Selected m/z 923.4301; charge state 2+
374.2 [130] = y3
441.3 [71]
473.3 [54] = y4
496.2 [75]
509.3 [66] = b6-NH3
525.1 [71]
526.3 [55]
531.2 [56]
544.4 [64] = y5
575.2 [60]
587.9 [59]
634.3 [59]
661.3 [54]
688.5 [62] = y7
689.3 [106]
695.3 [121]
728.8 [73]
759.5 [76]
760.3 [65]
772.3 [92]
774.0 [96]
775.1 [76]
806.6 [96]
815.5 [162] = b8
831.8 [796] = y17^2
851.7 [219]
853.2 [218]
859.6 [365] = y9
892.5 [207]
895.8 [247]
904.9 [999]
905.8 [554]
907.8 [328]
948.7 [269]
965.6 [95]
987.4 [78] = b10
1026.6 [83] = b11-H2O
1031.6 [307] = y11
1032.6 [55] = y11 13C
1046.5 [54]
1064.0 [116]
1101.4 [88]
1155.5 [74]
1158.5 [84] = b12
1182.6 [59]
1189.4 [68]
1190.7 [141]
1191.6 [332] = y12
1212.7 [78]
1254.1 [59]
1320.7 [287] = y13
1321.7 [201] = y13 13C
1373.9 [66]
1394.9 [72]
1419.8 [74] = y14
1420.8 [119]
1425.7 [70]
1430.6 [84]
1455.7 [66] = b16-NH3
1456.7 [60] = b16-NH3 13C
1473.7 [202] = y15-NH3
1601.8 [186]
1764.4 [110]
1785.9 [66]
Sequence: AINGAVEC(cam)N(deam)GGNSGAVQAR - 95%
Molecular formula: C72H120N26O29S
Share of listed intensity explained: 37%
Bond coverage: 10 of 18
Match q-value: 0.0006
Neutral mass: 1844.846 Da
Order not shown by the fragments: A1-I2, N3-A5, N9-G10, G11-N12, S13-G14, Q17-R19

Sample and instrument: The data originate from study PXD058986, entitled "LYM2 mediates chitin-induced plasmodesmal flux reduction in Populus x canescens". Sample: Populus tremula x Populus alba. The sample: strain: INRA 717-1B4; material: leaf; extract: chitin bead affinity pull-down, SDS-PAGE gel slice in-gel tryptic digest. Enzymatic digestion was performed using trypsin. Instrument for these spectra: LTQ Orbitrap Velos. Fragment m/z values are accurate only to about 0.5.